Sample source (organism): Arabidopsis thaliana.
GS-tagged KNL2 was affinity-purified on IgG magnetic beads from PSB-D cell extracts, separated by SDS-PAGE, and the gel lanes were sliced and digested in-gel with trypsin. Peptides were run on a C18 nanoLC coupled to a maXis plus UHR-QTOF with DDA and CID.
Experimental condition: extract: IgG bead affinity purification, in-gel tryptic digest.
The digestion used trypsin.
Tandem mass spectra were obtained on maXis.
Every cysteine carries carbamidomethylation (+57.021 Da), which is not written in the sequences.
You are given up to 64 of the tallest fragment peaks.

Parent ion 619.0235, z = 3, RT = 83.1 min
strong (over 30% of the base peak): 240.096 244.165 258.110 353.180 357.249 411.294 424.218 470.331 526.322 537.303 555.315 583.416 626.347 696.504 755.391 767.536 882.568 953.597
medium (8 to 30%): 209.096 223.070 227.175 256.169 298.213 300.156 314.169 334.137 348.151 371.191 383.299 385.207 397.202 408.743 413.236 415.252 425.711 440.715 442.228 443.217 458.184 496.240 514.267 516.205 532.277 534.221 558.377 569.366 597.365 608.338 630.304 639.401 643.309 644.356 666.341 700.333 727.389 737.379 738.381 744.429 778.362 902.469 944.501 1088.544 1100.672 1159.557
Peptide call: EQLAIAEFADALLIIPK
Confidence in the match: high, 99%
Chemical formula: C87H143N19O25
Monoisotopic mass: 1854.0503 Da
Mass error: -0.9 ppm
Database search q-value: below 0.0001
Peak labels: {"244.17": "y2", "424.22": "b4-H2O", "353.18": "b3-H2O", "882.57": "y8", "583.42": "y5", "537.30": "b5-H2O", "357.25": "y3", "755.39": "b7", "767.54": "y7", "555.32": "b5", "953.60": "y9", "470.33": "y4", "696.50": "y6", "411.29": "internal ALLI", "626.35": "b6", "258.11": "b2", "240.10": "b2-H2O", "442.23": "b4", "1100.67": "y10", "300.16": "internal DAL", "371.19": "b3", "413.24": "internal DALL", "334.14": "internal FAD", "1159.56": "b11", "227.18": "internal LL", "737.38": "b7-H2O", "314.17": "internal IAE", "385.21": "internal AIAE", "298.21": "internal LAI", "902.47": "b8", "608.34": "b6-H2O"}